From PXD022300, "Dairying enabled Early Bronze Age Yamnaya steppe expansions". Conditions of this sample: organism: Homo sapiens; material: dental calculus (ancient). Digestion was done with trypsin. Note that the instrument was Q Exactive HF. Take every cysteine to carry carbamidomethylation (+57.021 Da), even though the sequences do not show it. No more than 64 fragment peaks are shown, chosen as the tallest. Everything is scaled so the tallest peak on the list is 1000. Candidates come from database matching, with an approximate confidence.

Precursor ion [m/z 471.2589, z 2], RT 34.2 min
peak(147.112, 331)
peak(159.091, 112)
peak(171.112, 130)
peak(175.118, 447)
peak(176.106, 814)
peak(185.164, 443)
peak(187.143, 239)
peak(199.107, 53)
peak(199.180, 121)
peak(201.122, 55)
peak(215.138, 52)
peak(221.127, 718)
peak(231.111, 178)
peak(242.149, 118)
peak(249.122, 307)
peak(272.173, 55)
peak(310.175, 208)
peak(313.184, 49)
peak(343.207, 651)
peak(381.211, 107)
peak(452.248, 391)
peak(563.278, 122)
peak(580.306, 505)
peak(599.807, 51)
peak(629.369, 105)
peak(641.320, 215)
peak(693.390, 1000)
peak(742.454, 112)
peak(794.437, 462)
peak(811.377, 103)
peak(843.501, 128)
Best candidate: FTIQAAYK
Chance of being right: 99%
Modified residues: none; Formula: C45H68N10O12; Theoretical neutral mass: 940.5018 Da; Share of listed intensity explained: 57%; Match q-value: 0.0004; Neutral mass: 940.503 Da
Fragment assignments: 147.11 (y(1)), 187.14 (int(TI-CO)), 215.14 (int(TI)), 221.13 (a(2)), 231.11 (b(2)-H2O), 242.15 (int(IQ)), 249.12 (b(2)), 310.18 (y(2)), 313.18 (int(IQA)), 381.21 (y(3)), 452.25 (y(4)), 563.28 (y(5)-NH3), 580.31 (y(5)), 693.39 (y(6)), 794.44 (y(7))